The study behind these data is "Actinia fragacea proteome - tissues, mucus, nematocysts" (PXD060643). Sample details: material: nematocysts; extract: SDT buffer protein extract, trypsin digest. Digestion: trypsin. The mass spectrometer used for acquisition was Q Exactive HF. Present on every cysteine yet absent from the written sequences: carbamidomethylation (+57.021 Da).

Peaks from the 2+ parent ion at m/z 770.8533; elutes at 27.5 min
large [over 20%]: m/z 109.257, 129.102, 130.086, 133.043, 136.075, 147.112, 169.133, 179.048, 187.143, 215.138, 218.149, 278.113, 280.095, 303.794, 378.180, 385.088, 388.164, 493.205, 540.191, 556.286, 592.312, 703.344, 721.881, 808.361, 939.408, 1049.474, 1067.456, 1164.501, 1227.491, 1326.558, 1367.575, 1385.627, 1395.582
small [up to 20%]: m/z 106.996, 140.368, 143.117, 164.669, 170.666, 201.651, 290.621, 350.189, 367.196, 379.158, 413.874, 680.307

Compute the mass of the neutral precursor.
The m/z less the proton mass (1.00728), all multiplied by 2, is 1539.692 Da.

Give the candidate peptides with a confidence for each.
TIVCQMQSESTEK (99%)

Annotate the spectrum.
mz,ion
147.112,y1
680.307,y6
808.361,y7
939.408,y8
1067.456,y9
1227.491,y10
1326.558,y11
215.138,b2
1164.501,b10
129.102,y1-H2O
130.086,y1-NH3
187.143,a2
388.164,internal VCQ
133.043,imm C(cam)

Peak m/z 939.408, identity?
m/z 939.408 is due to y8, that is, the last 8 residues (MQSESTEK), charge 1+.

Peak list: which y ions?
y1, y6, y7, y8, y9, y10 and y11.

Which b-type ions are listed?
b2 and b10.

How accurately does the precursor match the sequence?
m/z calculated: 770.8527. Resulting error: +0.7 ppm.